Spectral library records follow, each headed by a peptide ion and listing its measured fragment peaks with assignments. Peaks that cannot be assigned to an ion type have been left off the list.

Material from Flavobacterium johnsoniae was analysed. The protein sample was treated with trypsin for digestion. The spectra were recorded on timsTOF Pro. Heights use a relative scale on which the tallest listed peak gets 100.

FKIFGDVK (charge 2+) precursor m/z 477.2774
242.187 2 internal KI
246.184 7 y2
276.171 8 b2
320.126 6 internal FGD
361.257 2 a3
371.246 3 b3-H2O
389.256 13 b3
418.231 14 y4
536.326 3 b4
547.290 3 y5-H2O
565.300 73 y5
660.368 2 y6-H2O
678.380 100 y6
690.357 3 b6-H2O
708.375 11 b6
788.461 1 y7-H2O
806.471 18 y7
Confidence: confident